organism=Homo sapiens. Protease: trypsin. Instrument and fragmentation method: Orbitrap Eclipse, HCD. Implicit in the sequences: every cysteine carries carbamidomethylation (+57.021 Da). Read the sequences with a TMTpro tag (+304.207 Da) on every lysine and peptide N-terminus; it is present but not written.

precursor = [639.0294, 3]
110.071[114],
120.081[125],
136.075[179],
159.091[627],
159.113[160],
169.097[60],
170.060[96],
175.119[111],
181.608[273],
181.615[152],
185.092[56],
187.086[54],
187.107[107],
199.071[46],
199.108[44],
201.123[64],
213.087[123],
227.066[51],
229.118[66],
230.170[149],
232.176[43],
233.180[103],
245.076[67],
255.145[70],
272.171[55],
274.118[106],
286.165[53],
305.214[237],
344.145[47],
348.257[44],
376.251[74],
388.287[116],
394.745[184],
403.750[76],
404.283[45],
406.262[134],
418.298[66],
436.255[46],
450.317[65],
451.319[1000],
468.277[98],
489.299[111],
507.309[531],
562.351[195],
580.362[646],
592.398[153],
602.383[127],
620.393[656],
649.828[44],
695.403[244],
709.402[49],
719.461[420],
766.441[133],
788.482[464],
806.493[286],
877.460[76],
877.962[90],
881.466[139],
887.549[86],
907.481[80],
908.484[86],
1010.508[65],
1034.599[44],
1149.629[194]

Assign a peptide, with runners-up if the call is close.
* TTIVSVEDWEK 0.99

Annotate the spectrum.
mz,ion
159.091,W immonium
159.113,internal VS-CO
169.097,internal VS-H2O
187.107,internal VS
201.123,internal VE-CO
227.066,internal ED-H2O
229.118,internal VE
245.076,internal ED
305.214,intact tag
344.145,internal VED
406.262,b1
451.319,y1
489.299,b2-H2O
507.309,b2
562.351,y2-H2O
580.362,y2
592.398,a3
602.383,b3-H2O
620.393,b3
719.461,b4
766.441,y3
788.482,b5-H2O
806.493,b5
881.466,y4
887.549,b6-H2O
1010.508,y5
1034.599,b7
1149.629,b8

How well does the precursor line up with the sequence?
Theoretical m/z 639.0271; mass error +3.6 ppm.

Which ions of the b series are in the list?
b1, b2, b3, b4, b5, b7 and b8.